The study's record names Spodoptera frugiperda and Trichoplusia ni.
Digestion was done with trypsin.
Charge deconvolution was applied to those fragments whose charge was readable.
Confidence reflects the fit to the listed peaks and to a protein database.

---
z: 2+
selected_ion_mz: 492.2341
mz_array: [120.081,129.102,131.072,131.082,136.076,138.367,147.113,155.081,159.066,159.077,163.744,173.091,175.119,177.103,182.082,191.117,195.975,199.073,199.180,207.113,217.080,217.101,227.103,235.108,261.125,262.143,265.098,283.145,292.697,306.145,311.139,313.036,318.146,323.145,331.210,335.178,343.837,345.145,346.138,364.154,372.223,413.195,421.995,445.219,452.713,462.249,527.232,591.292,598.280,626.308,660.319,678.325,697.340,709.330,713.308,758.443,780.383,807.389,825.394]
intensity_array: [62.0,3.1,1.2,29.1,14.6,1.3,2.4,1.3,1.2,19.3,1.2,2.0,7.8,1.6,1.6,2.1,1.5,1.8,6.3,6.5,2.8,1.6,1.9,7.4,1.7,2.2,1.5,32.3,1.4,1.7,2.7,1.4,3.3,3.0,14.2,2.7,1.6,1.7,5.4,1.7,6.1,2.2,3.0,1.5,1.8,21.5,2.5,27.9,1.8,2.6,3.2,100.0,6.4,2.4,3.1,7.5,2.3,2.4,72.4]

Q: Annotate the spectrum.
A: 175.12 -> y1, 331.21 -> y3, 462.25 -> y4, 591.29 -> y5, 678.33 -> y6, 825.39 -> y7, 159.08 -> b2, 306.15 -> b3, 445.22 -> y4-NH3, 660.32 -> y6-H2O, 807.39 -> y7-H2O, 131.08 -> a2, 199.07 -> internal-SE-H2O, 207.11 -> internal-FS-CO, 217.08 -> internal-SE, 235.11 -> internal-FS, 346.14 -> internal-FSE-H2O, 364.15 -> internal-FSE, 120.08 -> imm F

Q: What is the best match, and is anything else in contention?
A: SAFSEMGVR
Confidence: 0.99

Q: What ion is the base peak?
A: The m/z 678.325 peak is y6, meaning the last 6 residues (SEMGVR), charge 1+.

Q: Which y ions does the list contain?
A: y1, y3, y4, y5, y6 and y7.